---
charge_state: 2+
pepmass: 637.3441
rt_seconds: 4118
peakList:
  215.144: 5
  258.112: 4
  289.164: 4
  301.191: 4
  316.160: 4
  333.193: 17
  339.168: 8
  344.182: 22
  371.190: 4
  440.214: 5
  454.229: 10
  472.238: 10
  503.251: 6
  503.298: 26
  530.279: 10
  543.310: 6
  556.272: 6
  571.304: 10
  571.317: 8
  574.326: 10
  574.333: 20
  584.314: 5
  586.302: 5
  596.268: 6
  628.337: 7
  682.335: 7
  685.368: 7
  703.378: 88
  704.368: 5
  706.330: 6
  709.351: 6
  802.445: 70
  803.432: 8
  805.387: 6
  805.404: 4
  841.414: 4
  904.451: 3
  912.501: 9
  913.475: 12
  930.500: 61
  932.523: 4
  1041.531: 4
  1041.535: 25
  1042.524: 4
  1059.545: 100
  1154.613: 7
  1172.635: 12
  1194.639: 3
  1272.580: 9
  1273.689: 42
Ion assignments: y2 at 333.193; y4 at 503.298; y5 at 574.333; y6 at 703.378; y7 at 802.445; y8 at 930.500; y9 at 1059.545; y9++ at 530.279; y10 at 1172.635; b3 at 344.182; b4 at 472.238; b5 at 571.304; y2-NH3 at 316.160; y6-H2O at 685.368; y8-H2O at 912.501; y8-NH3 at 913.475; y9-H2O at 1041.535; y9-NH3 at 1042.524; y10-H2O at 1154.613; b4-H2O at 454.229; b6-H2O at 682.335; a5 at 543.310; precursor-H2O++ at 628.337; int(LEQ) at 371.190
Putative IDs:
1. TLEQVEAGLWK - 99%
Modifications: none
Mass error: +1.8 ppm
Matched intensity: 75%
Bonds covered: 8 of 10
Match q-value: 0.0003
Observed mass: 1272.674 Da

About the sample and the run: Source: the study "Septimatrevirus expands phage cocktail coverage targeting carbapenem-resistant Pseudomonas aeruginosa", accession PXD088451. Proteins extracted in SDT buffer at 95°C, FASP digestion with trypsin, peptides extracted with formic acid/acetonitrile into PEG-preloaded vials; nanoLC (RSLC, 2-column, 108 min) DDA on timsTOF HT. Proteolysis was carried out with trypsin. Instrument for these spectra: timsTOF HT.